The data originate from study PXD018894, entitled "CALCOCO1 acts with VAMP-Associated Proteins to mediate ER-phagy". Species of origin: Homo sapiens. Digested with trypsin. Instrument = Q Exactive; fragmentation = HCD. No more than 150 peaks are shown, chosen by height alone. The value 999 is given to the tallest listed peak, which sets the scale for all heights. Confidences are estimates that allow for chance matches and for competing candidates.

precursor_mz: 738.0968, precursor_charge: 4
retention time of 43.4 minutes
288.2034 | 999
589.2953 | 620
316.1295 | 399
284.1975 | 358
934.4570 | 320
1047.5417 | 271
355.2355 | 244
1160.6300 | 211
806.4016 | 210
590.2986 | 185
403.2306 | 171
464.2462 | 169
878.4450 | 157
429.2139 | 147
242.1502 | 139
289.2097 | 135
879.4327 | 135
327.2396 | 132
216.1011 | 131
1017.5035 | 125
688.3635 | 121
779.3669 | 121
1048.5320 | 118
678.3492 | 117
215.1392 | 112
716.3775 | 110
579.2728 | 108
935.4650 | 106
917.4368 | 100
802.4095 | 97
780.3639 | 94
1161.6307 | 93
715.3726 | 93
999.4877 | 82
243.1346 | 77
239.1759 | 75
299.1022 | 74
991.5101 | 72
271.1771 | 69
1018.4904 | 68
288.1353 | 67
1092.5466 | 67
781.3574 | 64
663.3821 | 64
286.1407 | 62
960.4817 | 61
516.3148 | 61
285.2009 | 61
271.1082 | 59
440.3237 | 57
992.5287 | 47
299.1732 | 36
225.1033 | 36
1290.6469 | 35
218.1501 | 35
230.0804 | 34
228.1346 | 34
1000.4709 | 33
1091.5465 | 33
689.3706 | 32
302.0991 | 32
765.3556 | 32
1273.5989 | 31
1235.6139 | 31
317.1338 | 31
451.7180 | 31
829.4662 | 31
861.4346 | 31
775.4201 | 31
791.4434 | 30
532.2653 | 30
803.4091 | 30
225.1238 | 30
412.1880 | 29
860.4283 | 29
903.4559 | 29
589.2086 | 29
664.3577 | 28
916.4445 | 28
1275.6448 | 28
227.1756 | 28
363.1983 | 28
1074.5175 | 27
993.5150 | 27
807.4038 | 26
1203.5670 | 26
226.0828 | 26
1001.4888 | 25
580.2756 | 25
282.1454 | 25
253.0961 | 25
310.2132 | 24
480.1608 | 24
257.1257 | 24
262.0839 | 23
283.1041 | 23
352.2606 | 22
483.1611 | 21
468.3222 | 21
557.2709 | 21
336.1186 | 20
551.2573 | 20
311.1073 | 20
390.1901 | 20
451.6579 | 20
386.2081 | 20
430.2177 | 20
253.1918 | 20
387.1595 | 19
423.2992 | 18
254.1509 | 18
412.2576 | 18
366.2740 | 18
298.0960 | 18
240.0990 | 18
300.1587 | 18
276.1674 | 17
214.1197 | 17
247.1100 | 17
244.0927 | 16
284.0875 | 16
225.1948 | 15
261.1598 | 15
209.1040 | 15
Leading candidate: GLLALGDYM[+15.9949]NVQC[+57.0215]HAC[+57.0215]IGGTNVGEDIR
ID confidence: 95%
Backbone bonds with an ion: 12 of 26 | Protein: Eukaryotic initiation factor 4A-III (EIF4A3, P38919) | Residues: 125-151 | Neutral mass: 2948.358 Da | Order not shown by the fragments: G1-L3, G6-M9, N10-I17, G23-E24, I26-R27
Peak identities:
228.13 → IGG internal
242.15 → ALG internal
271.18 → y2-NH3
284.09 → GED-H2O internal
284.20 → b3
285.20 → b3 isotope
286.14 → LGD internal
288.20 → y2
289.21 → y2 isotope
302.10 → GED internal
327.24 → a4
336.12 → GDY internal
355.24 → b4
386.21 → y3-NH3
403.23 → y3
440.32 → a5
468.32 → b5
589.30 → y5
590.30 → y5 isotope
688.36 → y6
689.37 → y6 isotope
802.41 → y7
803.41 → y7 isotope
903.46 → y8
960.48 → y9
999.49 → y10-H2O
1000.47 → y18++
1017.50 → y10
1273.60 → y12-NH3